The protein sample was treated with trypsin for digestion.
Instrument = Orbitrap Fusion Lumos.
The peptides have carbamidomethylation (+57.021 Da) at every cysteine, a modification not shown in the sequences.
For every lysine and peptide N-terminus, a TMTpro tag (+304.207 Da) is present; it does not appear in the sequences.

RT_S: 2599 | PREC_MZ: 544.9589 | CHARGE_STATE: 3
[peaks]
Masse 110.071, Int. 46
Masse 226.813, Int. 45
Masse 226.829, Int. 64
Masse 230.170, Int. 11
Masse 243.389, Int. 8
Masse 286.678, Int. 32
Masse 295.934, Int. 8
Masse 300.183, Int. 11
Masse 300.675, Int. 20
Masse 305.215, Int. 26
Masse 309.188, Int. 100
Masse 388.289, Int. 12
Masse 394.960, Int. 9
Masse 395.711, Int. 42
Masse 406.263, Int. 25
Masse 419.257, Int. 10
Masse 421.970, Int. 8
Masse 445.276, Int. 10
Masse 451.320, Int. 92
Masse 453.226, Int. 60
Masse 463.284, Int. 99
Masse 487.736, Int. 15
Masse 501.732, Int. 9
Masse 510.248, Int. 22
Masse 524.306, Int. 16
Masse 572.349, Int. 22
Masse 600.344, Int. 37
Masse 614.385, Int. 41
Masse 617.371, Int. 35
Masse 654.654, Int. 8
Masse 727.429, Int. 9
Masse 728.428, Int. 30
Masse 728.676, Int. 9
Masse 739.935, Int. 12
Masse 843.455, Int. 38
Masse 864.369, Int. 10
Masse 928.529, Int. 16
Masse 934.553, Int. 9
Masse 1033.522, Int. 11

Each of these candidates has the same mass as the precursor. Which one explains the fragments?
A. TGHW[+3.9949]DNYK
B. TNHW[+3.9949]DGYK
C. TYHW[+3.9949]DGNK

TGHW[+3.9949]DNYK, choice A. In terms of matched b and y ions, the counts are 12 for A, 4 for B and 2 for C.

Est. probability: 90%
Ion assignments: 110.071 (Imm-H) | 300.675 (b3^2+) | 305.215 (intact tag) | 395.711 (b4^2+) | 406.263 (b1) | 445.276 (b2-H2O) | 451.320 (y1) | 453.226 (b5^2+) | 463.284 (b2) | 501.732 (b6-NH3^2+) | 510.248 (b6^2+) | 572.349 (a3) | 600.344 (b3) | 614.385 (y2) | 728.428 (y3) | 843.455 (y4) | 1033.522 (y5)